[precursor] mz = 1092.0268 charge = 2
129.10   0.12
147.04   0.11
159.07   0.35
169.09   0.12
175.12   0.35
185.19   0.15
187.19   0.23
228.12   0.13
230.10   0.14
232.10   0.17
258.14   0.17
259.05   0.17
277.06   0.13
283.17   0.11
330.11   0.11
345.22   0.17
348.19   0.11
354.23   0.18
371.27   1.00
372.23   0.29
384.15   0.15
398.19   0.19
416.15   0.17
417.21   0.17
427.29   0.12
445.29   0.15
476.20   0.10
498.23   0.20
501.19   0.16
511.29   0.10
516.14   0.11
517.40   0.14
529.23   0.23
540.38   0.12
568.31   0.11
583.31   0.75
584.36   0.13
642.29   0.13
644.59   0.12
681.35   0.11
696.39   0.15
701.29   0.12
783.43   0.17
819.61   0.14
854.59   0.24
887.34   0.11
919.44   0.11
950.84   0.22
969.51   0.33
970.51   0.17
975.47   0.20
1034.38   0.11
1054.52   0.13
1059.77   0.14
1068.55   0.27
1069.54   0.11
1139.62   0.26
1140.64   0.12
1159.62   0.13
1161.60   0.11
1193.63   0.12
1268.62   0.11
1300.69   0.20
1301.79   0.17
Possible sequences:
1. VPNGDLLDAELAGVEVDEDGR (0.90)
Molecular formula: C91H147N25O37
Theoretical neutral mass: 2182.0390 Da
Intensity explained: 13%
Cleavages seen: 5 of 20
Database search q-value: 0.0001
Protein's organism: Mycolicibacterium smegmatis
Observed mass: 2182.039 Da
Residues whose order the peaks leave open: V1-E10, L11-A12, G13-D17, E18-D19
Peak identities: a2 = 169.09; y1 = 175.12; y2 = 232.10; a3 = 283.17; y3-NH3 = 330.11; y4 = 476.20; a6 = 568.31; a7 = 681.35; y9 = 975.47; y11 = 1159.62

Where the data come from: Material from Mycolicibacterium smegmatis was analysed. Conditions of this sample: material: whole cells; medium: Middlebrook 7H9; time: mid-exponential phase (OD600 0.8); genotype: wild type. The digesting enzyme was trypsin. Instrument = Orbitrap Fusion. Expect fragment mass errors of up to 0.5 m/z.